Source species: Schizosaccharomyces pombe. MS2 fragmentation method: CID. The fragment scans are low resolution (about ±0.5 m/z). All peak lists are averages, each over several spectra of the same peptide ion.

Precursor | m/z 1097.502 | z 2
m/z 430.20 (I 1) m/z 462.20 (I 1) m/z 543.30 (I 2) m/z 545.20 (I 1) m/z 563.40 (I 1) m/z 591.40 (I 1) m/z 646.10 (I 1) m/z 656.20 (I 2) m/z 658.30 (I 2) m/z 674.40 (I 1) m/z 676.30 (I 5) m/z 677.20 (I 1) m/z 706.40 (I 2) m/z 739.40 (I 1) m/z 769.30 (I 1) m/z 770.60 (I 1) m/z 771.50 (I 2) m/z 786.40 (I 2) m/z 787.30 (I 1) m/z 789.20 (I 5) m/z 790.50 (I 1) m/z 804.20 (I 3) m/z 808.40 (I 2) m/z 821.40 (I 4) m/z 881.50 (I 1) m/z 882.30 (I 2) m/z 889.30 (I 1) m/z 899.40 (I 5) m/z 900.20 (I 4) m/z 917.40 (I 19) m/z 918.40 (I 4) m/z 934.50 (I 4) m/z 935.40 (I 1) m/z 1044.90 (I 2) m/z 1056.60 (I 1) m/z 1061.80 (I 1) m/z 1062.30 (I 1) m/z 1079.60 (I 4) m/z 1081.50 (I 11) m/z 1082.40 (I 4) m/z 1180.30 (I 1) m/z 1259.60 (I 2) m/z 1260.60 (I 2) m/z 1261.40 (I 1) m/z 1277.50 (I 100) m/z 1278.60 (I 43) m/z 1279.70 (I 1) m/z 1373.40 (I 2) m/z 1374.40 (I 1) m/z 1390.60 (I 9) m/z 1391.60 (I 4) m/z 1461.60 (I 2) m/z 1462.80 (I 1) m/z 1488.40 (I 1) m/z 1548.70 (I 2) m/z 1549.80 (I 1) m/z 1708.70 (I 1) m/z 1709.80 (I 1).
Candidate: LQDEC(cam)SAIPVFLDDETADR (secure)
Modified residues: carbamidomethylation on C5 | Theoretical neutral mass: 2192.9896 Da | Matched intensity: 74% | Bonds covered: 8 of 18 | Stretches of unproven order: L1-C5, P9-V10, D14-R19
Peak labels: 706.40 is y6, 821.40 is y7, 934.50 is y8, 1081.50 is y9, 1277.50 is y11, 1390.60 is y12, 1461.60 is y13, 1548.70 is y14, 917.40 is b8, 899.40 is b8-H2O, 918.40 is b8 iso1, 935.40 is y8 iso1, 1082.40 is y9 iso1, 1278.60 is y11 iso1, 1391.60 is y12 iso1, 1549.80 is y14 iso1